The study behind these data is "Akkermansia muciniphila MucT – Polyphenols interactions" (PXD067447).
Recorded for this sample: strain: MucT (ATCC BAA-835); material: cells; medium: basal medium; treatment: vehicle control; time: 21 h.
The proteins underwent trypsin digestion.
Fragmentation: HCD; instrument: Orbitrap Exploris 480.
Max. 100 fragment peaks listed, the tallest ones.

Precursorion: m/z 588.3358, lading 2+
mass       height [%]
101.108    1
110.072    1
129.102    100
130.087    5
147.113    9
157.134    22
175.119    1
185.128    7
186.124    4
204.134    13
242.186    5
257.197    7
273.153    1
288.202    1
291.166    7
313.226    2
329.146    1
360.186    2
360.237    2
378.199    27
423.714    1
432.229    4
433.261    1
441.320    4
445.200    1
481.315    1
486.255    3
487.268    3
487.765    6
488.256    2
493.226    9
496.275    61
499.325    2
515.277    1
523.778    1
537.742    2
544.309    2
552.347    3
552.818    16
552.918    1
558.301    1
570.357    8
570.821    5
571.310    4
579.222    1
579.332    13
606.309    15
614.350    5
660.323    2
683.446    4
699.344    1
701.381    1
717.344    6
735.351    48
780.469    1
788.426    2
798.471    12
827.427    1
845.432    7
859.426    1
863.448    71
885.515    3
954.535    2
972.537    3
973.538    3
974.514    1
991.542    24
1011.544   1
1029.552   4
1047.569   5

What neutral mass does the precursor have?
Evaluating 2 × (m/z − 1.00728) gives 1174.657 Da.

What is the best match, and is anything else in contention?
ALKKELDSSGK
Estimated confidence: firm, 99%

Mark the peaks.
| m/z | ion |
|---|---|
| 101.108 | immonium K |
| 129.102 | y1-H2O |
| 130.087 | y1-NH3 |
| 147.113 | y1 |
| 157.134 | a2 |
| 185.128 | b2 |
| 186.124 | y2-H2O |
| 204.134 | y2 |
| 242.186 | int. LK |
| 257.197 | int. KK |
| 273.153 | y3-H2O |
| 291.166 | y3 |
| 313.226 | b3 |
| 360.186 | y4-H2O |
| 378.199 | y4 |
| 423.714 | y8-NH3++ |
| 432.229 | y8++ |
| 441.320 | b4 |
| 486.255 | int. KELD |
| 487.268 | y9-H2O++ |
| 487.765 | y9-NH3++ |
| 493.226 | y5 |
| 496.275 | y9++ |
| 499.325 | int. LKKE |
| 544.309 | y10-NH3++ |
| 552.347 | b5-H2O |
| 552.818 | y10++ |
| 570.357 | b5 |
| 579.332 | parent-H2O++ |
| 606.309 | y6 |
| 683.446 | b6 |
| 717.344 | y7-H2O |
| 735.351 | y7 |
| 780.469 | b7-H2O |
| 798.471 | b7 |
| 845.432 | y8-H2O |
| 863.448 | y8 |
| 954.535 | b9-H2O |
| 972.537 | b9 |
| 973.538 | y9-H2O |
| 974.514 | y9-NH3 |
| 991.542 | y9 |
| 1011.544 | b10-H2O |
| 1029.552 | b10 |

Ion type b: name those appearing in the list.
b2, b3, b4, b5, b6, b7, b9 and b10.

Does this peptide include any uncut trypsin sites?
2; cleavage was missed after K3 and K4.